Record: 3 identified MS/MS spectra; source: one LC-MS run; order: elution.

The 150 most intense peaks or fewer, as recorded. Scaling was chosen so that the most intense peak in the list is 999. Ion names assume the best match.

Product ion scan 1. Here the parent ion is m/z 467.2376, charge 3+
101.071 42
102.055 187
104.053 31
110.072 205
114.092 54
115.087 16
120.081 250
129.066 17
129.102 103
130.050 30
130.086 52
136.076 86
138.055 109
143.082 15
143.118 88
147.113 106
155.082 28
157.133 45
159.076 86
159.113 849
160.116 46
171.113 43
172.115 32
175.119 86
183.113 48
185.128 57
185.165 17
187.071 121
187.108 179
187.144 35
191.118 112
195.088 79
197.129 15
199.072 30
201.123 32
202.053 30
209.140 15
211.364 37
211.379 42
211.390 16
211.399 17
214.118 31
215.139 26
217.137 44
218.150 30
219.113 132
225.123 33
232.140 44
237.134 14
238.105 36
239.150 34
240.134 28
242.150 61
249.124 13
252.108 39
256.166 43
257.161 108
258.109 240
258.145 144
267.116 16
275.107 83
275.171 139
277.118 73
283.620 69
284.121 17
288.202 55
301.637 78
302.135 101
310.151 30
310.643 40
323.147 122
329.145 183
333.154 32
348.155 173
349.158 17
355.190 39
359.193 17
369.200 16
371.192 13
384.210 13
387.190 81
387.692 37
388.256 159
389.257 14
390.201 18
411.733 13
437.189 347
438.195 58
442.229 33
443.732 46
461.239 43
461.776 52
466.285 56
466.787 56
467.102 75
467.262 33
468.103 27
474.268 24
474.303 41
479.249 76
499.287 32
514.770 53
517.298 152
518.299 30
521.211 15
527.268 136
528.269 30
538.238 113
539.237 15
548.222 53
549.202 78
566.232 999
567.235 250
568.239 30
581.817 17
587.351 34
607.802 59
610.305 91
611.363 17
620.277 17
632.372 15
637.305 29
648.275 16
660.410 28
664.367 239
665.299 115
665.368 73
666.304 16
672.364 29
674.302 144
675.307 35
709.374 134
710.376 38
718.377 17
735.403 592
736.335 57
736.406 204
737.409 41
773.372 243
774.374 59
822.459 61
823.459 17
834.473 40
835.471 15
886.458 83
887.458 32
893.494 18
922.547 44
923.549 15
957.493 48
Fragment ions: 147.113 -> y1 +K, 275.171 -> y2 +Q, 388.256 -> y3 +I, 517.298 -> y4 +E, 664.367 -> y5 +F, 735.403 -> y6 +A, 834.473 -> y7 +V, 195.088 -> b2 +HG, 252.108 -> b3 +G, 323.147 -> b4 +A, 437.189 -> b5 +N, 566.232 -> b6 +E, 283.620 -> b6++, 665.299 -> b7 +V, 333.154 -> b7++, 736.335 -> b8 +A, 129.102 -> y1-H2O, 130.086 -> y1-NH3, 257.161 -> y2-H2O, 258.145 -> y2-NH3, 499.287 -> y4-H2O, 718.377 -> y6-NH3, 548.222 -> b6-H2O, 549.202 -> b6-NH3, 275.107 -> b6-NH3++, 648.275 -> b7-NH3, 538.238 -> a6, 637.305 -> a7, 129.066 -> internal GA, 143.118 -> internal VA-CO, 171.113 -> internal VA, 191.118 -> internal AF-CO, 219.113 -> internal AF, 242.150 -> internal IQ, 249.124 -> internal FE-CO, 277.118 -> internal FE, 348.155 -> internal AFE, 371.192 -> internal EIQ, 390.201 -> internal FEI, 461.239 -> internal AFEI, 101.071 -> Q immonium, 102.055 -> E immonium, 110.072 -> H immonium, 120.081 -> F immonium, 284.121 -> b6++ M+1, 349.158 -> internal AFE M+1, 389.257 -> y3 M+1, 438.195 -> b5 M+1, 518.299 -> y4 M+1, 539.237 -> a6 M+1, 567.235 -> b6 M+1, 568.239 -> b6 M+2, 665.368 -> y5 M+1, 666.304 -> b7 M+1, 736.406 -> y6 M+1, 737.409 -> y6 M+2, 835.471 -> y7 M+1
Candidates:
* HGGANEVAFEIQK [0.99]
Share of listed intensity explained: 53%
Bonds covered: 11 of 12
Observed mass: 1398.691 Da

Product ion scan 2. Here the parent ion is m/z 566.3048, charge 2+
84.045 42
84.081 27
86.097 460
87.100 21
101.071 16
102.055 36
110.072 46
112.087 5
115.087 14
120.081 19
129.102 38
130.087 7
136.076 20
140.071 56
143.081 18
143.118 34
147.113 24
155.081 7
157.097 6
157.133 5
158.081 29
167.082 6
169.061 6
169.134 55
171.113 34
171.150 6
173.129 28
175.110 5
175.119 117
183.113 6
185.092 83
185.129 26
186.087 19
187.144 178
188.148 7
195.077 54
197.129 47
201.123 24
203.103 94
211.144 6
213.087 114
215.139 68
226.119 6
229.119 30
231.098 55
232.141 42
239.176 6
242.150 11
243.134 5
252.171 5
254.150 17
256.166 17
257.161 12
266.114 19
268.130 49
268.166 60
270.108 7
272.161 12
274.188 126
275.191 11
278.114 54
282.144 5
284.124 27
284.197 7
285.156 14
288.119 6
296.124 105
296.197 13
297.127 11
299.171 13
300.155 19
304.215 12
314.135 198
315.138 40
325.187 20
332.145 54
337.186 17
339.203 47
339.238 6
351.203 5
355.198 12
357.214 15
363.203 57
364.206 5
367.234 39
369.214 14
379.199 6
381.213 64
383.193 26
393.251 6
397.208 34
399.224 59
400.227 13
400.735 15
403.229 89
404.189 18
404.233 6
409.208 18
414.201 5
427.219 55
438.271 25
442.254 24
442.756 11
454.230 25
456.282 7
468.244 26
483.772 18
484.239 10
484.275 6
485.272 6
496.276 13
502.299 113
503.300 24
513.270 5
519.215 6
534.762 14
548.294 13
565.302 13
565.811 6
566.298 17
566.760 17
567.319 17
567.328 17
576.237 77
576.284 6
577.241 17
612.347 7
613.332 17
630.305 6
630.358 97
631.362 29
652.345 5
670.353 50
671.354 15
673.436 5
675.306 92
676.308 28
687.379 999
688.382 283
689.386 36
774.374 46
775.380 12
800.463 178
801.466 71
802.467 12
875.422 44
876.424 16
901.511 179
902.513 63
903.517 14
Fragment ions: 175.119 -> y1 +R, 274.188 -> y2 +V, 403.229 -> y3 +E, 502.299 -> y4 +V, 630.358 -> y5 +Q, 687.379 -> y6 +G, 800.463 -> y7 +I, 400.735 -> y7++, 901.511 -> y8 +T, 231.098 -> b2 +ET, 332.145 -> b3 +T, 630.305 -> b6 +IGQ, 257.161 -> y2-NH3, 485.272 -> y4-NH3, 612.347 -> y5-H2O, 613.332 -> y5-NH3, 670.353 -> y6-NH3, 442.254 -> y8-H2O++, 213.087 -> b2-H2O, 314.135 -> b3-H2O, 427.219 -> b4-H2O, 484.239 -> b5-H2O, 102.055 -> a1, 203.103 -> a2, 143.118 -> internal IG-CO, 171.113 -> internal IG, 186.087 -> internal GQ, 187.144 -> internal TI-CO, 197.129 -> internal TI-H2O, 201.123 -> internal VE-CO, 215.139 -> internal TI, 229.119 -> internal VE, 254.150 -> internal TIG-H2O, 272.161 -> internal TIG, 285.156 -> internal GQV, 299.171 -> internal IGQ, 414.201 -> internal GQVE, 84.045 -> E-H2O immonium, 86.097 -> L/I immonium, 101.071 -> Q immonium, 112.087 -> R-NH3 immonium, 87.100 -> L/I immonium M+1, 188.148 -> internal TI-CO M+1, 275.191 -> y2 M+1, 315.138 -> b3-H2O M+1, 404.233 -> y3 M+1, 442.756 -> y8-H2O++ M+1, 503.300 -> y4 M+1, 631.362 -> y5 M+1, 671.354 -> y6-NH3 M+1, 688.382 -> y6 M+1, 689.386 -> y6 M+2, 801.466 -> y7 M+1, 802.467 -> y7 M+2, 902.513 -> y8 M+1, 903.517 -> y8 M+2
Candidates:
* ETTIGQVEVR [0.99]
Share of listed intensity explained: 67%
Bonds covered: 8 of 9
Observed mass: 1130.595 Da

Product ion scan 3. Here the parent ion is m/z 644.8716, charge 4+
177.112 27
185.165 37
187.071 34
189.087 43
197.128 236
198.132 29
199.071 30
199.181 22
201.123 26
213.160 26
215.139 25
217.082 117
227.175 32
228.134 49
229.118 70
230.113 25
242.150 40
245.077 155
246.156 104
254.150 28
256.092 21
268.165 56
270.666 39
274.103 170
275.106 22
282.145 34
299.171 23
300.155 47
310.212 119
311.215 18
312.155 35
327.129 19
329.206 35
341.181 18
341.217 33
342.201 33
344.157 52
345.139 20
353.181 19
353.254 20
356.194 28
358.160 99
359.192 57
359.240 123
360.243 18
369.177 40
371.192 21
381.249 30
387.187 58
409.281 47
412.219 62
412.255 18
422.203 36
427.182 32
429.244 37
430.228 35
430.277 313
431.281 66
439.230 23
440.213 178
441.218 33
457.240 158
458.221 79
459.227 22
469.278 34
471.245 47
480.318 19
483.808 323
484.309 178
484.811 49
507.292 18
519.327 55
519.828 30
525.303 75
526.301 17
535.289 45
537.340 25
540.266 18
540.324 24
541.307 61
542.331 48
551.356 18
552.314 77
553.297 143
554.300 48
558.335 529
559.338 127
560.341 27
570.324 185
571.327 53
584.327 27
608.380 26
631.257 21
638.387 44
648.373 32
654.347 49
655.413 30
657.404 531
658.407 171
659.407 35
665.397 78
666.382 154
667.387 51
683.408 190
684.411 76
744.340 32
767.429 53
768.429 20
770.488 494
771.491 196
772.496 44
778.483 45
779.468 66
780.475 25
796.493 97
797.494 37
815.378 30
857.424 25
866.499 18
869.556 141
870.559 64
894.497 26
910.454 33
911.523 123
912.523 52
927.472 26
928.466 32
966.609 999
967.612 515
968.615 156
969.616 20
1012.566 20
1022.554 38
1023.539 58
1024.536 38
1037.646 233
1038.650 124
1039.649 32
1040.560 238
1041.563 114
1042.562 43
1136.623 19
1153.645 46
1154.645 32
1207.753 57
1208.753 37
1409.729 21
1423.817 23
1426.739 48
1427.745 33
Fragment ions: 246.156 -> y2 +AR, 359.240 -> y3 +L, 430.277 -> y4 +A, 558.335 -> y5 +Q, 657.404 -> y6 +V, 329.206 -> y6++, 770.488 -> y7 +I, 869.556 -> y8 +V, 966.609 -> y9 +P, 483.808 -> y9++, 1037.646 -> y10 +A, 519.327 -> y10++, 1207.753 -> y12 +GL, 1423.817 -> y14 +SE, 230.113 -> b3 +TGA, 344.157 -> b4 +N, 457.240 -> b5 +L, 570.324 -> b6 +L, 683.408 -> b7 +L, 796.493 -> b8 +L, 911.523 -> b9 +D, 1040.560 -> b10 +E, 1153.645 -> b11 +I, 1426.739 -> b14 +SEG, 541.307 -> y5-NH3, 327.129 -> b4-NH3, 439.230 -> b5-H2O, 440.213 -> b5-NH3, 552.314 -> b6-H2O, 553.297 -> b6-NH3, 665.397 -> b7-H2O, 666.382 -> b7-NH3, 778.483 -> b8-H2O, 779.468 -> b8-NH3, 894.497 -> b9-NH3, 1022.554 -> b10-H2O, 1023.539 -> b10-NH3, 1136.623 -> b11-NH3, 429.244 -> a5, 542.331 -> a6, 655.413 -> a7, 1012.566 -> a10, 185.165 -> internal VI-CO, 187.071 -> internal EG, 189.087 -> internal SE-CO, 197.128 -> internal PV, 199.071 -> internal SE-H2O, 199.181 -> internal LL-CO, 201.123 -> internal IS, 213.160 -> internal VI, 217.082 -> internal SE, 227.175 -> internal LL, 228.134 -> internal NL, 229.118 -> internal LD, 242.150 -> internal GLA, 245.077 -> internal DE, 256.092 -> internal SEG-H2O, 268.165 -> internal APV, 274.103 -> internal SEG, 282.145 -> internal EGL-H2O, 299.171 -> internal ANL, 300.155 -> internal EGL, 310.212 -> internal PVI, 341.217 -> internal NLL, 342.201 -> internal LLD, 356.194 -> internal GANL, 358.160 -> internal LDE, 371.192 -> internal EGLA, 381.249 -> internal LAPV, 387.187 -> internal ISEG, 409.281 -> internal PVIV, 412.255 -> internal ANLL, 471.245 -> internal LLDE, 537.340 -> internal PVIVQ, 608.380 -> internal PVIVQA, 198.132 -> internal PV M+1, 275.106 -> internal SEG M+1, 311.215 -> internal PVI M+1, 360.243 -> y3 M+1, 431.281 -> y4 M+1, 441.218 -> b5-NH3 M+1, 484.309 -> y9++ M+1, 484.811 -> y9++ M+2, 519.828 -> y10++ M+1, 554.300 -> b6-NH3 M+1, 559.338 -> y5 M+1, 560.341 -> y5 M+2, 571.327 -> b6 M+1, 658.407 -> y6 M+1, 659.407 -> y6 M+2, 667.387 -> b7-NH3 M+1, 684.411 -> b7 M+1, 771.491 -> y7 M+1, 772.496 -> y7 M+2, 780.475 -> b8-NH3 M+1, 797.494 -> b8 M+1, 870.559 -> y8 M+1, 912.523 -> b9 M+1, 967.612 -> y9 M+1, 968.615 -> y9 M+2, 969.616 -> y9 M+3, 1024.536 -> b10-NH3 M+1, 1038.650 -> y10 M+1, 1039.649 -> y10 M+2, 1041.563 -> b10 M+1, 1042.562 -> b10 M+2, 1154.645 -> b11 M+1, 1208.753 -> y12 M+1, 1427.745 -> b14 M+1
Candidates:
* TGANLLLLDEISEGLAPVIVQALAR [0.99]
Share of listed intensity explained: 89%
Bonds covered: 20 of 24
Observed mass: 2575.457 Da

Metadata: The origin of the sample is Cupriavidus necator H16. Experimental condition: strain: H16 (DSM 428); genome: GCA_000009285.2; material: whole cells; setting: chemostat steady state; medium: minimal medium, ammonium limitation (fructose carbon source); dilution rate: 0.20 per hour. Digestion was done with trypsin. Note that the data were acquired on Q Exactive HF with HCD fragmentation.